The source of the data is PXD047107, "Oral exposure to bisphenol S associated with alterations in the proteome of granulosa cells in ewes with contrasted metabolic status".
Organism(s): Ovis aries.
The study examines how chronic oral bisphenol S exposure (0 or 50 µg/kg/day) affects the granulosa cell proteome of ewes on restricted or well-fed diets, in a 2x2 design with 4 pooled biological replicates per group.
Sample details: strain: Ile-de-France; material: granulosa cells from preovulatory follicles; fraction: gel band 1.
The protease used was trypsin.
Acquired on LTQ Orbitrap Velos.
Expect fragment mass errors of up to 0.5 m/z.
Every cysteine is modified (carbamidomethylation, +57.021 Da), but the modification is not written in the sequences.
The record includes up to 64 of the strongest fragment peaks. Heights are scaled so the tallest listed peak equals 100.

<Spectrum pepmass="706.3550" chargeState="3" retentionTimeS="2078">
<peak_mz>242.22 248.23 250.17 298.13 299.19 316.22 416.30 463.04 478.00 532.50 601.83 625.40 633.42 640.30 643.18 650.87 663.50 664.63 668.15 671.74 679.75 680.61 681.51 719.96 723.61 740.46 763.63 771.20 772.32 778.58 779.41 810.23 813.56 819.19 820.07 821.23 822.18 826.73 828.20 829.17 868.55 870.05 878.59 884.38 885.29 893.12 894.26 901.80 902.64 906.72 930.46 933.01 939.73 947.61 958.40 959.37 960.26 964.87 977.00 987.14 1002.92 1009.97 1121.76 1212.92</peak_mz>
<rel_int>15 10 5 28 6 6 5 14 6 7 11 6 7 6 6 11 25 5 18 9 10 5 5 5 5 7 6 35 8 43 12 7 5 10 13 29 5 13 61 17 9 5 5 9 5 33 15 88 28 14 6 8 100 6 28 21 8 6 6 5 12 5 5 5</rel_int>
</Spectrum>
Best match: DSLFNYQKTNKDSNTLTK 0.99
Elemental formula: C91H145N25O33; Theoretical neutral mass: 2116.0437 Da; Explained intensity: 43%; Backbone bonds with an ion: 12 of 17
Fragment matches: y2 +TK (248.23), y6 (663.50), y7 +D (778.58), y8 +K (906.72), y10 +TN (1121.76), y11(2+) +K (625.40), y13(2+) +YQ (771.20), y14(2+) +N (828.20), y15(2+) +F (901.80), y16(2+) +L (958.40), y17(3+) +S (668.15), b3 +DSL (316.22), b6 +FNY (740.46), b7 +Q (868.55), b3-H2O (298.13), b15-H2O(2+) (870.05), y6+i (664.63), y7+i (779.41)